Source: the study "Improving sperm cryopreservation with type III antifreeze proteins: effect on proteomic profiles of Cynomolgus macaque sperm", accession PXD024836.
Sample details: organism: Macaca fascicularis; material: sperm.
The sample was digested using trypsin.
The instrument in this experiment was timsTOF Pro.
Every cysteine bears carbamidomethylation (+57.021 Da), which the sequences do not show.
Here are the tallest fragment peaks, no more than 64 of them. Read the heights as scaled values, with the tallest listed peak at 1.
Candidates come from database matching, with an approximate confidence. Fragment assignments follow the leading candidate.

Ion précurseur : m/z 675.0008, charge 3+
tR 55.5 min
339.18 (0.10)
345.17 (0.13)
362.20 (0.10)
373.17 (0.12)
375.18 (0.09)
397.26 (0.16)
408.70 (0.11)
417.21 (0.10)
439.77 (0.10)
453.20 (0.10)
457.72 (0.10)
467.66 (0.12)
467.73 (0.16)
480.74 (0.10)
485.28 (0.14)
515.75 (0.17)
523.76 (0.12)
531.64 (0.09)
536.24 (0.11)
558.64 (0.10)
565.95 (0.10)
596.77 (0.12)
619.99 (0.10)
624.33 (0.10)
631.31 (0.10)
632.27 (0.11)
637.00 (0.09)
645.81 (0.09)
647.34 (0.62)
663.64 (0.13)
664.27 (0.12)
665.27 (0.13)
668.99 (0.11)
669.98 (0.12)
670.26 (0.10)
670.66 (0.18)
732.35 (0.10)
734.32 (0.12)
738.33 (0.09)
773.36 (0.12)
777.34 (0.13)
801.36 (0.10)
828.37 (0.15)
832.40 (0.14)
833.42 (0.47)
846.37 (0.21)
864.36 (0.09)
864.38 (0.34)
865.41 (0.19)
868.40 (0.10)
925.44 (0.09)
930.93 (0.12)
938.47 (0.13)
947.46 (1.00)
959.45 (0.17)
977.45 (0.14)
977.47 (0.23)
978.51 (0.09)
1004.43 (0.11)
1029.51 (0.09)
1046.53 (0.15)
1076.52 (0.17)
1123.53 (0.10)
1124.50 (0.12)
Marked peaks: 397.26 = y3 +HLK | 647.34 = y5 +YS | 833.42 = y6 +W | 417.21 = y6²⁺ | 947.46 = y7 +N | 1046.53 = y8 +V | 523.76 = y8²⁺ | 938.47 = y15²⁺ | 664.27 = b5 | 777.34 = b6 +L | 864.38 = b7 +S | 977.47 = b8 +I | 1076.52 = b9 +V | 408.70 = y6-NH3²⁺ | 1029.51 = y8-NH3 | 846.37 = b7-H2O | 959.45 = b8-H2O | 668.99 = precursor-H2O³⁺
Call: FYDHTLSIVNWYSHLK - very strong
Modifications: none | Calculated monoisotopic mass: 2021.9999 Da | Share of listed intensity explained: 46% | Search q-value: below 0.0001 | Order taken from the database: Y2-T5, Y12-S13, H14-K16